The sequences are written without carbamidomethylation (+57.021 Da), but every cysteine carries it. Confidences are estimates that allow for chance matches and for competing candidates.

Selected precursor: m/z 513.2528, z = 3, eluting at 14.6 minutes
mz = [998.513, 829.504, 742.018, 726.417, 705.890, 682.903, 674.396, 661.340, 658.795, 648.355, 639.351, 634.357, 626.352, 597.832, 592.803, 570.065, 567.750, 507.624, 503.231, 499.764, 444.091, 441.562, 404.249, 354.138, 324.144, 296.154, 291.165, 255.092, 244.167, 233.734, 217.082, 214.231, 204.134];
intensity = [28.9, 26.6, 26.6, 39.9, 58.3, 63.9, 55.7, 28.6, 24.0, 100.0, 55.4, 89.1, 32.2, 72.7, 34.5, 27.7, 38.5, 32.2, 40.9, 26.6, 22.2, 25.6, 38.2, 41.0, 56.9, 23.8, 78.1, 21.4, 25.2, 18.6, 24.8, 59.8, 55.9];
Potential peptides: {"SEHWHQK[Lactyl]ELSGK": 0.90}
Modifications: lactylation on K7 | Molecular formula: C67H100N20O22 | Calculated monoisotopic mass: 1536.7321 Da | Share of listed intensity explained: 33% | Cleavages seen: 7 of 11 | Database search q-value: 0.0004 | Source protein: Nuclear factor interleukin-3-regulated protein (NFIL3, Q16649) | Location: 395-406 | Species: Homo sapiens | Neutral mass: 1536.737 Da
Labelled peaks:
- y3, 291.17
- y2, 204.13
- b3, 354.14
- b7^2+, 503.23
- b8^2+, 567.75
- y4, 404.25
- y9^2+, 592.80
- y8, 998.51
- y10^2+, 661.34
- y8^2+, 499.76
- b2, 217.08
- b10-H2O^2+, 658.80

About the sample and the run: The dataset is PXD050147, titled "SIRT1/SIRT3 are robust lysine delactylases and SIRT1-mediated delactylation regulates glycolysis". The origin of the sample is Homo sapiens. HepG2 cell lysates were digested in solution with trypsin. Peptides were enriched with pan anti-Kla or pan anti-Kac antibody beads in NETN buffer, eluted with 0.1% TFA, and analysed label-free on a Q Exactive HF. The sample: strain: HepG2; material: cells; health: hepatoblastoma; genotype: SIRT1 knockout; extract: lysine lactylation peptide enrichment (pan anti-Kla). Peptides were generated by digestion with trypsin. Fragmentation: HCD; instrument: Q Exactive HF.